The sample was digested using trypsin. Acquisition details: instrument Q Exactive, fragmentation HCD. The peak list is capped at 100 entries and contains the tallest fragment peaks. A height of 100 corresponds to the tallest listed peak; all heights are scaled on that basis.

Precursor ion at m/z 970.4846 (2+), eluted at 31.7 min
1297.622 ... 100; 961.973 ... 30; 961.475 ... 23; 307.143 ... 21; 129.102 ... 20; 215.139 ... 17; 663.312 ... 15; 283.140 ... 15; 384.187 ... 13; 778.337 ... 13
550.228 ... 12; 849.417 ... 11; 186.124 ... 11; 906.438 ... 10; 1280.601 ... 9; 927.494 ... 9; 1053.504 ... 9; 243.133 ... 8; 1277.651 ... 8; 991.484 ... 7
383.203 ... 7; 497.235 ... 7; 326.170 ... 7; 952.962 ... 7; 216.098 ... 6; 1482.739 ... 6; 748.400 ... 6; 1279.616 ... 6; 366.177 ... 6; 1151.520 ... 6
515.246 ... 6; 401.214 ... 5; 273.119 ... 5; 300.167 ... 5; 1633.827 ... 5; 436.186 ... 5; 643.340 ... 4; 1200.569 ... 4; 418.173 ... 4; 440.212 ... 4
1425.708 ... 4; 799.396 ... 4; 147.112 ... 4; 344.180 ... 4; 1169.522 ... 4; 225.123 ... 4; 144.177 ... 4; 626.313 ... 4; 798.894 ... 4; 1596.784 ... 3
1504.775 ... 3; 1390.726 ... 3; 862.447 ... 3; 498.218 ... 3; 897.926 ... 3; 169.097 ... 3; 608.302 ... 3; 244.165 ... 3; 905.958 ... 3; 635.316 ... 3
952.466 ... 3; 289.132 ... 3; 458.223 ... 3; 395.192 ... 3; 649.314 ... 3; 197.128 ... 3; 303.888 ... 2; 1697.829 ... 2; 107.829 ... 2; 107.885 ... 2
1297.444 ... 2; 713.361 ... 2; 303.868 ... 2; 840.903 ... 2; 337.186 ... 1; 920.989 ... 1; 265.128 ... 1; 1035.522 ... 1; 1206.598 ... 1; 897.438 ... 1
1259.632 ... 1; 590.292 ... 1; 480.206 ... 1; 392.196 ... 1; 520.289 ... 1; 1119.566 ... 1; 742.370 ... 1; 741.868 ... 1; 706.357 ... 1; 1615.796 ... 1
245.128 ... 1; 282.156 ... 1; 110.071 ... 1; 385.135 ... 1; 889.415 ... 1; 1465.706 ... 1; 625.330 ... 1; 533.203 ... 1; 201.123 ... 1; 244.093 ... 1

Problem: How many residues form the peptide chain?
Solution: Its length is 16 residues.

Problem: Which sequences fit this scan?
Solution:
1) EITNGKPFFKDINEC(+57.02)K (near certain)

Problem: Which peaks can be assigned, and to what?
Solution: y1-H2O+ (129.102), y1+ (147.112), internal GK (186.124), a2+ (215.139), internal TN (216.098), b2-H2O+ (225.123), b2+ (243.133), internal NE (244.093), internal PF (245.128), internal TNG (273.119), y2-H2O+ (289.132), internal NGK (300.167), y2+ (307.143), b3-H2O+ (326.170), b3+ (344.180), internal PFF (392.196), internal TNGK (401.214), y3-H2O+ (418.173), y3+ (436.186), b4-H2O+ (440.212), b4+ (458.223), b5-H2O+ (497.235), b5-NH3+ (498.218), b5+ (515.246), internal KPFF (520.289), y4-NH3+ (533.203), y4+ (550.228), b6-H2O+ (625.330), b6-NH3+ (626.313), internal PFFKD (635.316), b6+ (643.340), y10++ (649.314), y5+ (663.312), y11++ (713.361), y12++ (741.868), y12++ M+1 (742.370), internal PFFKDI (748.400), y6+ (778.337), y13++ (798.894), y13++ M+1 (799.396), y14-NH3++ (840.903), y14++ (849.417), y15++ (905.958), y7+ (906.438), precursor-H2O++ (961.475), precursor-NH3++ (961.973), y8+ (1053.504), y9+ (1200.569), b11-H2O+ (1259.632), b11+ (1277.651), y10-H2O+ (1279.616), y10-NH3+ (1280.601), y10+ (1297.622), b12+ (1390.726), y11+ (1425.708), y12-NH3+ (1465.706), y12+ (1482.739), b13+ (1504.775), y13+ (1596.784), b14-H2O+ (1615.796), b14+ (1633.827), y14+ (1697.829)

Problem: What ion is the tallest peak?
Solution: The peak at m/z 1297.622 is the ion y10+, which here means the last 10 residues (PFFKDINECK), charge 1+.